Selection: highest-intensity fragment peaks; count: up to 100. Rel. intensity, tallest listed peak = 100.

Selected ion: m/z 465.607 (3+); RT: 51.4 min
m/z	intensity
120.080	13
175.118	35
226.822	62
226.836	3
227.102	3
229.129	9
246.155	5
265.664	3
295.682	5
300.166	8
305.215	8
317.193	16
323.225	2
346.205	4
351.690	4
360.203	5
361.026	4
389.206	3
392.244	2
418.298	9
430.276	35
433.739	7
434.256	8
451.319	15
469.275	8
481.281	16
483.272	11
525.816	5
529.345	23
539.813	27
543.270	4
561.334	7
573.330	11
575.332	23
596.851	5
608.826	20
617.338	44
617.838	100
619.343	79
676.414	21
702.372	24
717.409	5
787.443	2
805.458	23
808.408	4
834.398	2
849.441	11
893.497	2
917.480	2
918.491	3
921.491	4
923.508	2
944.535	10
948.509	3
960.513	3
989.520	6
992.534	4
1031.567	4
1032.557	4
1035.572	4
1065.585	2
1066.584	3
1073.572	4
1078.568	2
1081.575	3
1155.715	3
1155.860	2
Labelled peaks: 175.12 [y1], 246.16 [y2], 317.19 [y3], 430.28 [y4], 529.35 [y5], 676.41 [y6], 805.46 [y7], 481.28 [y8(2+)], 434.26 [b1], 295.68 [b2(2+)], 360.20 [b3(2+)], 433.74 [b4(2+)], 483.27 [b5(2+)], 539.81 [b6(2+)], 575.33 [b7(2+)], 229.13 [y2-17], 300.17 [y3-17], 787.44 [y7-18], 944.54 [y8-17], 573.33 [b2-17], 702.37 [b3-17], 351.69 [b3-17(2+)], 849.44 [b4-17], 948.51 [b5-17], 120.08 [immonium F], 305.22 [whole tag]
ID: (+304.21)-EREFVLAAR, 99%
Calculated mass: 1393.8002 Da; Explained intensity: 45%; Bond coverage: 8 of 8; From protein: ABC transporter, membrane spanning protein (appC, Q6ML29); Measured neutral mass: 1393.799 Da; Order taken from the database: none

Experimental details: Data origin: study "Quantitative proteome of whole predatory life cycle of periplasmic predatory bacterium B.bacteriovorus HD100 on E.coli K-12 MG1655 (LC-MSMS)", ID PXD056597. Taxonomy: Bdellovibrio bacteriovorus HD100. Sample details: strain: HD100 and K-12 MG1655; material: cell pellet; genotype: wild type; medium: Ca/HEPES buffer. Proteins were digested with trypsin. Mass spectrometer: Orbitrap Fusion Lumos.